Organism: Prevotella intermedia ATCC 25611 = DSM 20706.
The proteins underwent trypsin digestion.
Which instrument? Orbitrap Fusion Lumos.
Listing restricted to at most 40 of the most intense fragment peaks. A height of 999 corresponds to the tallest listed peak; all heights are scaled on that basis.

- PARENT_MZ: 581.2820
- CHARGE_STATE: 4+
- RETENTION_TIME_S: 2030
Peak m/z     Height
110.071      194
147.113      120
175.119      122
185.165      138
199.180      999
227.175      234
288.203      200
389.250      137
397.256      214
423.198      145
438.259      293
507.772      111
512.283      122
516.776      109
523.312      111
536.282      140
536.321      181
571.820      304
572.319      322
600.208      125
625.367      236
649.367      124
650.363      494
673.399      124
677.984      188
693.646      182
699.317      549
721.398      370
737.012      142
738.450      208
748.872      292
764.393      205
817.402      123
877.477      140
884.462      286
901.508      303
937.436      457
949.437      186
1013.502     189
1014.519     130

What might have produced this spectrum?
LIDAM[Oxidation]EHPEKEEYANFTIR, firm, 99%

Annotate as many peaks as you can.
imm H (110.071); y1 (175.119); a2 (199.180); b2 (227.175); y2 (288.203); y3 (389.250); y4 (536.321); y5 (650.363); y17³⁺ (699.317); y6 (721.398); y18³⁺ (737.012); y12²⁺ (748.872); y13²⁺ (817.402); y7 (884.462); y8 (1013.502)

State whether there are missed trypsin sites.
No cut occurred after K10, so the count is 1.